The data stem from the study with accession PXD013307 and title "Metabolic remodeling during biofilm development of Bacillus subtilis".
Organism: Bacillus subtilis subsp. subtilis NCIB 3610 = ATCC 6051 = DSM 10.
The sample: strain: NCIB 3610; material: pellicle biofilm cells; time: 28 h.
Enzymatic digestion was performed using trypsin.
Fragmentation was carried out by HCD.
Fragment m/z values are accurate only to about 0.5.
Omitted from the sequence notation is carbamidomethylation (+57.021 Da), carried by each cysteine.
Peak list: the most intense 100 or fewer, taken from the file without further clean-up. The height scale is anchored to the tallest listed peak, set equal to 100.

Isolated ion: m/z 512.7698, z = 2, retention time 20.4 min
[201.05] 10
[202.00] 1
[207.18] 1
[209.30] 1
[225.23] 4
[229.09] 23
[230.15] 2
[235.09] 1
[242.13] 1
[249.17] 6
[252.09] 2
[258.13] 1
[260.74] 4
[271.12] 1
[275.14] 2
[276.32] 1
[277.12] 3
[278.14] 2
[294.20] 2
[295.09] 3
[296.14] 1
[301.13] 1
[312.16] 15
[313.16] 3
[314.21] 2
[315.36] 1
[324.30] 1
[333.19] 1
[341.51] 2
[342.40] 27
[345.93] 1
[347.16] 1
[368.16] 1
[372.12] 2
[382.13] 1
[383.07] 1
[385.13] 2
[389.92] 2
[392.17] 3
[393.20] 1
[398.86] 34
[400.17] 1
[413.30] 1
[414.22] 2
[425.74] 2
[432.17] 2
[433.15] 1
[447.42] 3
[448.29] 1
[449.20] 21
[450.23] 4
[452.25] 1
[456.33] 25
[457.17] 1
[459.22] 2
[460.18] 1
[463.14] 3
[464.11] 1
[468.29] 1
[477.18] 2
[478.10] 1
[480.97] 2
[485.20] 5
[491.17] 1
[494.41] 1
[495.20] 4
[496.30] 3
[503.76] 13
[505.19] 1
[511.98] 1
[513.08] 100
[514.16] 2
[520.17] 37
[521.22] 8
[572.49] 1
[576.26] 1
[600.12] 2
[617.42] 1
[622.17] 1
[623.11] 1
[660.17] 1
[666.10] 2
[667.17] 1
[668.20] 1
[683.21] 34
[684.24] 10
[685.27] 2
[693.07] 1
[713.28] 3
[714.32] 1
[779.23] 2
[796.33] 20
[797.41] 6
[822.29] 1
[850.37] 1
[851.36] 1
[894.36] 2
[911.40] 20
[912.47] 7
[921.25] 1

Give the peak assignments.
a2 at 201.05 | b2 at 229.09 | y4++ at 260.74 | y2-NH3 at 295.09 | y2 at 312.16 | y5++ at 342.40 | y6++ at 398.86 | y3-NH3 at 432.17 | y7-H2O++ at 447.42 | y3 at 449.20 | y3 isotope at 450.23 | y7++ at 456.33 | prec-H2O++ at 503.76 | b4 at 505.19 | y4 at 520.17 | y4 isotope at 521.22 | b5 at 576.26 | y5 at 683.21 | y5 isotope at 684.24 | b6 at 713.28 | b6 isotope at 714.32 | y6 at 796.33 | y6 isotope at 797.41 | b7 at 850.37 | b7 isotope at 851.36 | y7-NH3 at 894.36 | y7 at 911.40 | y7 isotope at 912.47

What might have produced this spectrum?
1. IDLYAHHR (prob. 99%)

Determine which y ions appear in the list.
y2, y3, y4, y5, y6 and y7.

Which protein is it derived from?
Ribonucleoside-diphosphate reductase NrdEB subunit alpha (nrdEB, O31875), residues 1054 to 1061; number of other genes with the same peptide: 3.

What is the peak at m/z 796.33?
m/z 796.33 = y6; the last 6 residues (LYAHHR), charge 1+.

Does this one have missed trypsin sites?
It has none.